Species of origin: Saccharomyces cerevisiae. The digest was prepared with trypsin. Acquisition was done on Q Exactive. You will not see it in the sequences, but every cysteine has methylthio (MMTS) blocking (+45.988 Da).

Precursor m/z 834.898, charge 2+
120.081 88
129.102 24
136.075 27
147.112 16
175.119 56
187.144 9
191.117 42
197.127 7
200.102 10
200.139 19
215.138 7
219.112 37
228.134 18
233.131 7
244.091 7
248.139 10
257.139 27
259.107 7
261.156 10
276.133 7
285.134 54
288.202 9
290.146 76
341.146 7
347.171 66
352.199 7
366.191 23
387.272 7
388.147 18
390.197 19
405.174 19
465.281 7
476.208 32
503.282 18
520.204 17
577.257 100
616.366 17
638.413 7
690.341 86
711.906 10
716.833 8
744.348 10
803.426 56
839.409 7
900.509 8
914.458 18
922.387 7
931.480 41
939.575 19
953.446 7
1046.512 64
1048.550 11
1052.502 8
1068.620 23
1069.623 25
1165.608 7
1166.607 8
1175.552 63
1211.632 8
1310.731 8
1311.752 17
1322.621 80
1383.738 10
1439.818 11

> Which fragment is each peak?
175.119 is y1, 290.146 is y2, 405.174 is y3, 476.208 is y4, 577.257 is y5, 690.341 is y6, 803.426 is y7, 931.480 is y8, 1046.512 is y9, 1175.552 is y10, 1322.621 is y11, 219.112 is b2, 347.171 is b3, 388.147 is y3-NH3, 914.458 is y8-NH3, 716.833 is y12-H2O²⁺, 191.117 is a2, 187.144 is internal IT-CO, 197.127 is internal IT-H2O, 200.102 is internal AQ, 215.138 is internal IT, 244.091 is internal DQ, 248.139 is internal QF-CO, 276.133 is internal QF, 520.204 is internal QFED, 120.081 is immonium F

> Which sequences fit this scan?
FAQFEDQLITADDR
Confidence: 99%
Other contenders: none

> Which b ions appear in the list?
b2 and b3.

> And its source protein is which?
Target of rapamycin complex 1 subunit KOG1 (KOG1, P38873), residues 1217 to 1230.

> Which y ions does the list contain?
y1, y2, y3, y4, y5, y6, y7, y8, y9, y10 and y11.